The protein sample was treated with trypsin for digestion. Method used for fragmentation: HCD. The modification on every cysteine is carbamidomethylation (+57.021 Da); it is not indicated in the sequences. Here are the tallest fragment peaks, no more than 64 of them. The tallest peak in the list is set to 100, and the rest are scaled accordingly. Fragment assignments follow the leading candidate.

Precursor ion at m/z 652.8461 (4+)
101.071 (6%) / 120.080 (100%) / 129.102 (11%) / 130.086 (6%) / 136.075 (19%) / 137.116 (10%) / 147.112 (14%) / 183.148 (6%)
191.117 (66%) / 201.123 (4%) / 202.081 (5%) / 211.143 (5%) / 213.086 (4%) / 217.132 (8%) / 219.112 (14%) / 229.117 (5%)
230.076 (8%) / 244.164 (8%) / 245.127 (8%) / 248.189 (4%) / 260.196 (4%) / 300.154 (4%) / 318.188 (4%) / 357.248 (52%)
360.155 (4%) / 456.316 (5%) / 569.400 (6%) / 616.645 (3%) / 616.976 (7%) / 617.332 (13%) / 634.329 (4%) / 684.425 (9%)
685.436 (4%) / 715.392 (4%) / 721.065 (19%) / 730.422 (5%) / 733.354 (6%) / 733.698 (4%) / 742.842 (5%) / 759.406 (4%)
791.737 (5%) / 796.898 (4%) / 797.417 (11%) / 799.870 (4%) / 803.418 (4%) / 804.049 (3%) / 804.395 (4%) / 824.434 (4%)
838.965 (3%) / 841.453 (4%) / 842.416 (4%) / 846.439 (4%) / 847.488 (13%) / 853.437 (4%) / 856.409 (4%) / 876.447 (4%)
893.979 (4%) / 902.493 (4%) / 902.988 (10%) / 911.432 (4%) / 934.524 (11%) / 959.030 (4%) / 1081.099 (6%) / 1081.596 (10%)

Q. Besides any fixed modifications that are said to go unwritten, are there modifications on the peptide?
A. Negative.

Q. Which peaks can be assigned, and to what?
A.
  147.11 y1 +K
  260.20 y2 +L
  357.25 y3 +P
  456.32 y4 +V
  569.40 y5 +L
  684.43 y6 +D
  847.49 y7 +Y
  934.52 y8 +S
  902.49 y15(2+)
  959.03 y16(2+) +I
  1081.10 y18(2+) +PF
  721.07 y18(3+)
  759.41 y19(3+) +D
  797.42 y20(3+) +N
  846.44 y21(3+) +F
  219.11 b2 +AF
  129.10 y1-18
  130.09 y1-17
  893.98 y15-17(2+)
  191.12 a2
  183.15 PL-28 internal
  201.12 LS internal
  202.08 ND-28 internal
  211.14 PL internal
  213.09 DP internal
  217.13 PF-28 internal
  229.12 DL internal
  230.08 ND internal
  245.13 PF internal
  360.16 DPF internal
  101.07 immonium Q
  120.08 immonium F
  136.08 immonium Y
  1081.60 y18(2+) 13C

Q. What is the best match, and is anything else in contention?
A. AFNDPFIQKEKENLSYDLVPLK (secure, 99%)

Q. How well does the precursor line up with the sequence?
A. Against the calculated m/z of 652.8469, the error is -1.2 ppm.

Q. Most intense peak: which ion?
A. Peak at m/z 120.080, assigned immonium F: the immonium ion of phenylalanine.

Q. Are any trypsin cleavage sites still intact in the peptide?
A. 2 left uncut: after K9 and K11.

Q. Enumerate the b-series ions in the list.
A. b2.